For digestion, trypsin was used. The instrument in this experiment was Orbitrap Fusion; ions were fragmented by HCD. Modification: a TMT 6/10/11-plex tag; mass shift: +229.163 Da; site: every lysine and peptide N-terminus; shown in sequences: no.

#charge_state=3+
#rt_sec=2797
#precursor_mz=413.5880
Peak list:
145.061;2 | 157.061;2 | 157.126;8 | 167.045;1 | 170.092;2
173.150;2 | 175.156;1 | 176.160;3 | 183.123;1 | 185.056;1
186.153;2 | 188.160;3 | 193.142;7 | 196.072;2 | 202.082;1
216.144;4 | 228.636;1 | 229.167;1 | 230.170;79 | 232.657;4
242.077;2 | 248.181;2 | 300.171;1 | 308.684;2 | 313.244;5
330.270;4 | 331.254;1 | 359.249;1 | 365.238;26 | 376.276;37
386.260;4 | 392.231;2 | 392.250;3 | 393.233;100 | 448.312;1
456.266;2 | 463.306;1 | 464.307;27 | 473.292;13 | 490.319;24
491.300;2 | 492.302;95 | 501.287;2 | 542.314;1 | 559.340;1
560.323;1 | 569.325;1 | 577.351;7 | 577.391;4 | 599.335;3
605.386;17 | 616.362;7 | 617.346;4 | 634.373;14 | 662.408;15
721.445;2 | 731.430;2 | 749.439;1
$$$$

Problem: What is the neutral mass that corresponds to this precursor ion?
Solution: The m/z less the proton mass (1.00728), all multiplied by 3, is 1237.742 Da.

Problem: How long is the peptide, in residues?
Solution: It contains 7 residues.

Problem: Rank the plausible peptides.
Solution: YVLGSNK (prob. 0.99)

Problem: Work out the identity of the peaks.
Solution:
- 393.23: b1+
- 492.30: b2+
- 230.17: cleaved tag
- 376.28: y1+
- 464.31: a2+
- 365.24: a1+
- 490.32: y2+
- 605.39: b3+
- 662.41: b4+
- 634.37: y4+
- 473.29: y2-NH3+
- 577.35: y3+
- 616.36: y4-H2O+
- 577.39: a3+
- 617.35: y4-NH3+
- 731.43: b5-H2O+
- 308.68: y4-H2O++
- 145.06: int GS
- 721.45: a5+
- 560.32: y3-NH3+
- 202.08: int SN
- 559.34: y3-H2O+
- 749.44: b5+
- 359.25: y1-NH3+